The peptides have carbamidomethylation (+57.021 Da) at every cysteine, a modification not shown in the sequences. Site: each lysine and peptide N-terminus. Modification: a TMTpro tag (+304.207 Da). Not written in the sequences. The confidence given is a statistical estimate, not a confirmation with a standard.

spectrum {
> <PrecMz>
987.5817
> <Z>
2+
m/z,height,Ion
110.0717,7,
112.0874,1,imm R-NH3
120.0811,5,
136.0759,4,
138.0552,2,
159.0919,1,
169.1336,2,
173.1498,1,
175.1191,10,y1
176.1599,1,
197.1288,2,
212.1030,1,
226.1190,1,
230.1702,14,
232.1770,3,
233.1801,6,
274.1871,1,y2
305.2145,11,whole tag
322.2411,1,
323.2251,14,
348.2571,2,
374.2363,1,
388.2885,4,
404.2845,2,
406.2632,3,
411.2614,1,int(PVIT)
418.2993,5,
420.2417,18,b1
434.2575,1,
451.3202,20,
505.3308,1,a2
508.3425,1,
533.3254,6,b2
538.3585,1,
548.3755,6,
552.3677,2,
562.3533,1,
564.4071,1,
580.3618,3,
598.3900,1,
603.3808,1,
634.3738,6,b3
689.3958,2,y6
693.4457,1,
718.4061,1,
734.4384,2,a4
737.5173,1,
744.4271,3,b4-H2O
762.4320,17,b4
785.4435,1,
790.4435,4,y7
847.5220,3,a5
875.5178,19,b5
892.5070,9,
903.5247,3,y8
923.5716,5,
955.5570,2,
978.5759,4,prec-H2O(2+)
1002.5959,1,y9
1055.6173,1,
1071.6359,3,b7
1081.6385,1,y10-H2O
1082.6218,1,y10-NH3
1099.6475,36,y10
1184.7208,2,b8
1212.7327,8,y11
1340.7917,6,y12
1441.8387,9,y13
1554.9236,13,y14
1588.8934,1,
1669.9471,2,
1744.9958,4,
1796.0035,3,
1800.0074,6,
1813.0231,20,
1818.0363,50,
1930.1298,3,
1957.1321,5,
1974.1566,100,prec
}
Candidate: DLTQLPVITSNTIVR (near certain, 99%)
Modifications: only the fixed ones | Molecular formula: C81[13C]7H153N21[15N]2O27 | Explained intensity: 56% | Cleavages seen: 11 of 14 | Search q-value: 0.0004 | Protein: Protein transport protein Sec24B isoform X1 (SEC24B, A0A9F2RAX1) | Taxon: Python bivittatus | Measured neutral mass: 1973.149 Da

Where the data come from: Sample origin: Python bivittatus. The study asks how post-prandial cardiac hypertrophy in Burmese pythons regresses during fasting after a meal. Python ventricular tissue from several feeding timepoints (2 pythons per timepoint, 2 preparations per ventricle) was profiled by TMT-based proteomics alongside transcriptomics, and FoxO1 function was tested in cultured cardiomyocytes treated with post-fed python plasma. Experimental condition: material: heart ventricle tissue; mixed: pooled feeding timepoints (TMT multiplex). The peptides result from digestion with trypsin. The measurements were made on Q Exactive HF-X. Note that fragments of known charge are reported as if singly charged.